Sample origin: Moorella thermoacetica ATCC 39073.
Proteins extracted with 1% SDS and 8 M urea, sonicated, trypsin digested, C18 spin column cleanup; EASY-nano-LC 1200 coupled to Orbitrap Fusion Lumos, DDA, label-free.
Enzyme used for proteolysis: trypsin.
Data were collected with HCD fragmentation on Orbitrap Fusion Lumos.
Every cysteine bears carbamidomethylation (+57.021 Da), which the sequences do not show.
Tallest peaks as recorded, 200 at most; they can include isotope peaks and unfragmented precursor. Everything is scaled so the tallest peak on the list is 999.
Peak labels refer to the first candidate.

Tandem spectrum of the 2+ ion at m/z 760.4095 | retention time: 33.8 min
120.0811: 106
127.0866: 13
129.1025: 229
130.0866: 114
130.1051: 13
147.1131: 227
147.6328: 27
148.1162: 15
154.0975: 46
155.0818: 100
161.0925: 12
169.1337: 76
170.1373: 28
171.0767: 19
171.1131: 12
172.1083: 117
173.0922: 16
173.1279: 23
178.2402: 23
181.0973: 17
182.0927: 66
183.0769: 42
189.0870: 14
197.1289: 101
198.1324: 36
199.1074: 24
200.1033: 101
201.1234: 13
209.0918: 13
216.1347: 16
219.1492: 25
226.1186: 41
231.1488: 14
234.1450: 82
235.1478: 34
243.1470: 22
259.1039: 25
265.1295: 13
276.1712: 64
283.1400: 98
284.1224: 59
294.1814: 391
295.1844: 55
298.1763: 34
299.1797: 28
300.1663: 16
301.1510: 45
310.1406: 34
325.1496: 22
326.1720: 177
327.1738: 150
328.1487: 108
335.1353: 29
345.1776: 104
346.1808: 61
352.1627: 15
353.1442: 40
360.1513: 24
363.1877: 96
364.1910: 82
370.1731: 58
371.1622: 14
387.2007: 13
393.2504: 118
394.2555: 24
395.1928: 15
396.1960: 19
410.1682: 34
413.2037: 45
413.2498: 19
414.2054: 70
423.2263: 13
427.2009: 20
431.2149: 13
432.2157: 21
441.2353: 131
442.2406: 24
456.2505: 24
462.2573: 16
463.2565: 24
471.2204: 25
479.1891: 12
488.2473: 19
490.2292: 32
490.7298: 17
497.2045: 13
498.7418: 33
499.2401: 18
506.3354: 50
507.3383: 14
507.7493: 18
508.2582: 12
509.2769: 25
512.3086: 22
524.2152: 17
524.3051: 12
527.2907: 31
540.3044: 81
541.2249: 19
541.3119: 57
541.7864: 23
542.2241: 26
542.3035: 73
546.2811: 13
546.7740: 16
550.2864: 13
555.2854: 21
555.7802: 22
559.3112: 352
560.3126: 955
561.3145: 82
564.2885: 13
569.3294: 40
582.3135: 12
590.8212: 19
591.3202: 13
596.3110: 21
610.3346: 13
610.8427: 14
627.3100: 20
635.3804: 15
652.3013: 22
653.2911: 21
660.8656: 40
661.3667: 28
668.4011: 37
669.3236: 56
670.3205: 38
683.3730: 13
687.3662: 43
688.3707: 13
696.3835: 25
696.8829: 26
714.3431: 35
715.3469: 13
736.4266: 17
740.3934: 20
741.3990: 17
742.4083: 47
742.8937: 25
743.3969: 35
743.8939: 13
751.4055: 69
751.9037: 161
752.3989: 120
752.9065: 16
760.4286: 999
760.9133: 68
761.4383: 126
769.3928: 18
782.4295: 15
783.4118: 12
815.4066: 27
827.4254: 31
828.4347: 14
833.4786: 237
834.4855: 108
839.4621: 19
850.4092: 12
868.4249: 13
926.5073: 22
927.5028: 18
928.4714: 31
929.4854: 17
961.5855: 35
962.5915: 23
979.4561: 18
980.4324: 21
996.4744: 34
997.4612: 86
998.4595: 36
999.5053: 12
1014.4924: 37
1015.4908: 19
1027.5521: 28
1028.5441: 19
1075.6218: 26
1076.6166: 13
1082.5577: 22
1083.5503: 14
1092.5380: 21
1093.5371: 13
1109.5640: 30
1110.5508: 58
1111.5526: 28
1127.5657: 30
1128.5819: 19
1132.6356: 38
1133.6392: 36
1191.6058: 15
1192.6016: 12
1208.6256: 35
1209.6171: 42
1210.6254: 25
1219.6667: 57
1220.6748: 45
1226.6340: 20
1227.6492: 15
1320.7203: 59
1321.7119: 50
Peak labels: 120.0811: imm(F); 129.1025: y(1)-H2O; 130.0866: y(1)-NH3; 130.1051: y(1)-H2O iso1; 147.1131: y(1); 148.1162: y(1) iso1; 155.0818: internal AT-H2O; 161.0925: internal TS-CO; 171.0767: internal TS-H2O; 171.1131: internal PT-CO; 172.1083: a(2); 173.0922: internal AT; 181.0973: internal PT-H2O; 182.0927: b(2)-H2O; 183.0769: b(2)-NH3; 189.0870: internal TS; 199.1074: internal PT; 200.1033: b(2); 243.1470: internal NK; 259.1039: internal SGN; 276.1712: y(2)-H2O; 283.1400: b(3)-H2O; 284.1224: b(3)-NH3; 294.1814: y(2); 295.1844: y(2) iso1; 300.1663: internal GNK; 301.1510: b(3); 310.1406: internal PTE-H2O; 328.1487: internal PTE; 360.1513: internal TSGN; 370.1731: b(4)-H2O; 371.1622: b(4)-NH3; 387.2007: internal SGNK; 393.2504: y(3); 394.2555: y(3) iso1; 427.2009: b(5)-H2O; 441.2353: internal PTEI; 442.2406: internal PTEI iso1; 498.7418: b(10)-H2O^2; 499.2401: b(10)-H2O^2 iso1; 506.3354: y(4); 507.3383: y(4) iso1; 507.7493: b(10)^2; 540.3044: internal PTEIV; 541.3119: internal PTEIV iso1; 542.2241: b(6)-NH3; 555.2854: b(11)-H2O^2; 555.7802: b(11)-NH3^2; 564.2885: b(11)^2; 610.3346: y(11)^2; 635.3804: y(5); 660.8656: y(12)^2; 661.3667: y(12)^2 iso1; 669.3236: b(7)-H2O; 687.3662: b(13)^2; 696.3835: y(13)^2; 696.8829: y(13)^2 iso1; 736.4266: y(6); 751.4055: precursor-H2O^2; 751.9037: precursor-NH3^2; 752.3989: precursor-NH3^2 iso1; 752.9065: precursor-NH3^2 iso2; 833.4786: y(7); 834.4855: y(7) iso1; 868.4249: b(9)-NH3; 961.5855: y(8); 962.5915: y(8) iso1; 996.4744: b(10)-H2O; 997.4612: b(10)-NH3; 998.4595: b(10)-NH3 iso1; 1014.4924: b(10); 1015.4908: b(10) iso1; 1075.6218: y(9); 1076.6166: y(9) iso1; 1109.5640: b(11)-H2O; 1110.5508: b(11)-NH3; 1111.5526: b(11)-NH3 iso1; 1127.5657: b(11); 1132.6356: y(10); 1133.6392: y(10) iso1; 1208.6256: b(12)-H2O; 1209.6171: b(12)-NH3; 1210.6254: b(12)-NH3 iso1; 1219.6667: y(11); 1220.6748: y(11) iso1; 1226.6340: b(12); 1320.7203: y(12)
Match: QATSGNKPTEIVFK
Match confidence: 0.99
Mods: none; Elemental formula: C67H110N18O22; Precursor mass error: +0.2 ppm; Matched intensity: 45%; Cleavages seen: 13 of 13; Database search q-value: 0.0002; Source protein: Copper amine oxidase-like protein (Moth_2343, Q2RG10); Location: 408-421; Taxon: Moorella thermoacetica; Precursor neutral mass: 1518.804 Da